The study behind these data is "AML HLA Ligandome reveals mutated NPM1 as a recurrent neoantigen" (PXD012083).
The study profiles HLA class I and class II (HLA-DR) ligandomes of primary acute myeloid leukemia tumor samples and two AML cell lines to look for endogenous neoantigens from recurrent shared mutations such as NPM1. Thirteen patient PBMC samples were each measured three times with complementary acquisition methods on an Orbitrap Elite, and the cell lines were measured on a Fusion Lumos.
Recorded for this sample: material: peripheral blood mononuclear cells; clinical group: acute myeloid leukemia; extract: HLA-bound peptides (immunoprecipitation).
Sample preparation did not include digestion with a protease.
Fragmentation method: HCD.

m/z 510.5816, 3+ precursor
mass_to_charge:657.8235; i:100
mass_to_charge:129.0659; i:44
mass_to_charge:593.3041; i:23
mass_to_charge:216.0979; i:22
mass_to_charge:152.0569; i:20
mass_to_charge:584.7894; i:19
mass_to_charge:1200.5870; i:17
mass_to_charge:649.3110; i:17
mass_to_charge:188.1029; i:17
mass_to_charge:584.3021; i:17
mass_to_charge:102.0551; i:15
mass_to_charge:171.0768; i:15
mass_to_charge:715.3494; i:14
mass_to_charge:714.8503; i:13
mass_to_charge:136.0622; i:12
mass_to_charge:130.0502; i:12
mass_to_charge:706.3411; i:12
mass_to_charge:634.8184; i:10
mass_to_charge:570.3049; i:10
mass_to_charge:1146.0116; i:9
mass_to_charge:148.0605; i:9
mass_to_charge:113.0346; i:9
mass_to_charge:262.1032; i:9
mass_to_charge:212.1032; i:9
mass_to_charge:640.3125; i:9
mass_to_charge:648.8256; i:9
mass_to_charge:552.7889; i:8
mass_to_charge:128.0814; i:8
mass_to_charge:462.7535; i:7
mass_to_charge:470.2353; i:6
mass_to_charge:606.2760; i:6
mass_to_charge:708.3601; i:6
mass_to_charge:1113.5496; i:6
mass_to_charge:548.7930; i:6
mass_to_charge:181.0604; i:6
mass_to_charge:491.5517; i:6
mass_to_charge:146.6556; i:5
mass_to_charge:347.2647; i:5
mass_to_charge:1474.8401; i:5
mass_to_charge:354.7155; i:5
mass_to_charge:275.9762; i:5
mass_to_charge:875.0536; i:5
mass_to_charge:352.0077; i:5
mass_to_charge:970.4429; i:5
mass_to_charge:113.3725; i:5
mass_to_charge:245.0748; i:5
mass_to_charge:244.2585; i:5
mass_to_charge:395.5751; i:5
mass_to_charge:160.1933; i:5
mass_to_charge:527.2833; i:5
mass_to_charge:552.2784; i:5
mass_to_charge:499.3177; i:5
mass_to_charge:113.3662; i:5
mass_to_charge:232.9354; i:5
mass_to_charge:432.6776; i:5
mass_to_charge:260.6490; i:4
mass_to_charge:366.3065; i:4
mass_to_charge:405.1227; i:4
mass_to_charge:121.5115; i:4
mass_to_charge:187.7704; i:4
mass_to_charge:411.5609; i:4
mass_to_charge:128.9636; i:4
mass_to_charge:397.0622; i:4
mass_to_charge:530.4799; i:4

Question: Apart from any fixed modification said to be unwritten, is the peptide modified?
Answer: No, none to report.

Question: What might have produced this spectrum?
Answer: TNPNARLRSEENE [near certain, 99%]

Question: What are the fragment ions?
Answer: y1+ = 148.0605, y2+ = 262.1032, y9++ = 552.2784, y11++ = 657.8235, y12++ = 714.8503, b2+ = 216.0979, b10++ = 570.3049, b11++ = 634.8184, y1-H2O+ = 130.0502, y2-NH3+ = 245.0748, y11-H2O++ = 648.8256, y11-NH3++ = 649.3110, y12-NH3++ = 706.3411, a2+ = 188.1029, E immonium = 102.0551, y12++ isotope = 715.3494